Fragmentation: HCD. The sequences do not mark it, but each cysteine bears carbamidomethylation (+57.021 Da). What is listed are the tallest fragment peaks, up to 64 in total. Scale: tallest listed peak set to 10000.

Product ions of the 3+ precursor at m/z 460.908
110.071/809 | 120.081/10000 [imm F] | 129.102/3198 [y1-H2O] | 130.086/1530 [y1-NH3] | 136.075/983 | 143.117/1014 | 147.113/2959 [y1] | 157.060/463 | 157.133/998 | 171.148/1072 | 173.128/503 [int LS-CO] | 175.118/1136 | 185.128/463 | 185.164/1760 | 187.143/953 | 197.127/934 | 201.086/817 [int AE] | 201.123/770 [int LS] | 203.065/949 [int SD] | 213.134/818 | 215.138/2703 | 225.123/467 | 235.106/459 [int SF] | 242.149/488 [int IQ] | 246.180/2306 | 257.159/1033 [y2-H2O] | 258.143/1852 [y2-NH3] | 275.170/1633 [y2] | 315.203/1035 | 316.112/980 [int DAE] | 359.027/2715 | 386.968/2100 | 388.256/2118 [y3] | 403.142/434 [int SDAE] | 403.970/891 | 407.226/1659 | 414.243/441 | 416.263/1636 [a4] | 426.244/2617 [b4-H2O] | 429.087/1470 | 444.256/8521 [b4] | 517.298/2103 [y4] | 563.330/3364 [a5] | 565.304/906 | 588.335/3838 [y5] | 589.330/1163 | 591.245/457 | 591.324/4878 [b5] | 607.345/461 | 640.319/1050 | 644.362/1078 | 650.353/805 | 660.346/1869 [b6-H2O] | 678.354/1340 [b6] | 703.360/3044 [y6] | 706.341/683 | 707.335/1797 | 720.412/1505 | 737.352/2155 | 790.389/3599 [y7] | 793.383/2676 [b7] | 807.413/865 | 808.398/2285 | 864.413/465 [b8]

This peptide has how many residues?
12 residues long.

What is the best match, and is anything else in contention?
{"RLSSFSDAEIQK": 0.99}